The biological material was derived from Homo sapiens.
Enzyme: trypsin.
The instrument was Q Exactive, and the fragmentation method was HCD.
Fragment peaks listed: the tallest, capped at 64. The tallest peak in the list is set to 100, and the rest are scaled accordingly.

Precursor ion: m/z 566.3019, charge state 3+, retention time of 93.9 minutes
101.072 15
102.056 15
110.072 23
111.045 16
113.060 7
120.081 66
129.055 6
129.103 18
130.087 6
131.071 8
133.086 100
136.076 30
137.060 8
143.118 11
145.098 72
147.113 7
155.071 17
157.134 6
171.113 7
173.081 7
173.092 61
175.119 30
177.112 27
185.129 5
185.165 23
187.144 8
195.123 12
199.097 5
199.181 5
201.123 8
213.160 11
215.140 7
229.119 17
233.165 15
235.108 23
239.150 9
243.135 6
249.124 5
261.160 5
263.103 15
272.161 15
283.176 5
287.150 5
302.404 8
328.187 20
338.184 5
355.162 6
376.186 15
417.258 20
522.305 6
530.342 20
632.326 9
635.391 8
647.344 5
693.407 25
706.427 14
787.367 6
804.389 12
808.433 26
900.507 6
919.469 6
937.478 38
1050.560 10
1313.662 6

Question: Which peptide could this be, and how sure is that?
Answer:
1. TAVLDFIEDYLK[GG]R (0.99)

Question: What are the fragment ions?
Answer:
immonium E	102.056
immonium F	120.081
immonium Y	136.076
AV-CO internal	143.118
a2+	145.098
AV internal	171.113
b2+	173.092
y1+	175.119
VL-CO internal	185.165
LD-CO internal	201.123
VL internal	213.160
IE-CO internal	215.140
LD internal	229.119
FI-CO internal	233.165
DF-CO internal	235.108
IE internal	243.135
FI internal	261.160
DF internal	263.103
b3+	272.161
VLD internal	328.187
LDF internal	376.186
y2+	417.258
y3+	530.342
b6+	647.344
y4+	693.407
y5+	808.433
y6-H2O+	919.469
y6+	937.478
y7+	1050.560

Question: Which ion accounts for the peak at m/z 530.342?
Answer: What appears at m/z 530.342 is y3+, namely the last 3 residues (LKR), charge 1+.

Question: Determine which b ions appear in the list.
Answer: b2, b3 and b6.

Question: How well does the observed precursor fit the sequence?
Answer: +0.4 ppm, based on a calculated m/z of 566.3017.